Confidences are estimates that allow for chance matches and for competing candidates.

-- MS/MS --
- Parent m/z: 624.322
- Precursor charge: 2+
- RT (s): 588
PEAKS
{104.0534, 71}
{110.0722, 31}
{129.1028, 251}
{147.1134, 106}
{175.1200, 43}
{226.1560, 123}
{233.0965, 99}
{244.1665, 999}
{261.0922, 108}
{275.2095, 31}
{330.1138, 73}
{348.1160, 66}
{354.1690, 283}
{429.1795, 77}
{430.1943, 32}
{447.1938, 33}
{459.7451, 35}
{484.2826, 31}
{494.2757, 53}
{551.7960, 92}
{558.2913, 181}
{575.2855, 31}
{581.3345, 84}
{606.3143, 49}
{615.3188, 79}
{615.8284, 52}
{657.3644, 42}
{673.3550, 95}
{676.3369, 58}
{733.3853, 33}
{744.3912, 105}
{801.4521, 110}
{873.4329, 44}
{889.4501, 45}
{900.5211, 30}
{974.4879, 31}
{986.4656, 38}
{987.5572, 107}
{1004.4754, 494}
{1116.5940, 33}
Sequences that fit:
  MESVKTNVDPK | 0.99
Modified residues: none
Chemical formula: C52H90N14O19S
Calculated monoisotopic mass: 1246.6227 Da
Intensity explained: 72%
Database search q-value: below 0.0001
Protein match: Membrane protein (MMP0792, Q6LZ37)
Protein's organism: Methanococcus maripaludis
Order not shown by the fragments: N7-V8
Annotation:
- 244.1665: y(2)
- 1004.4754: b(9)
- 129.1028: y(1)-H2O
- 226.1560: y(2)-H2O
- 801.4521: y(7)
- 261.0922: b(2)
- 987.5572: y(9)
- 147.1134: y(1)
- 233.0965: a(2)
- 673.3550: y(6)
- 615.3188: parent-H2O 2+
- 429.1795: b(4)-H2O
- 330.1138: b(3)-H2O
- 104.0534: imm. M
- 676.3369: b(6)
- 494.2757: y(9) 2+
- 889.4501: b(8)
- 986.4656: b(9)-H2O
- 1116.5940: y(10)
- 447.1938: b(4)
- 430.1943: TNVD internal
- 575.2855: b(5)
- 900.5211: y(8)

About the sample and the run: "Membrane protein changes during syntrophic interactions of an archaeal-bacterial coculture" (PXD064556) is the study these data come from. The study covers Nitratidesulfovibrio vulgaris str. Hildenborough and Methanococcus maripaludis S2. Sample conditions: material: whole cells; medium: CCMA medium, anaerobic, 37 °C; time: stationary phase. Protease used: trypsin. Peptides were fragmented with HCD and the spectra were recorded on Orbitrap Exploris 480.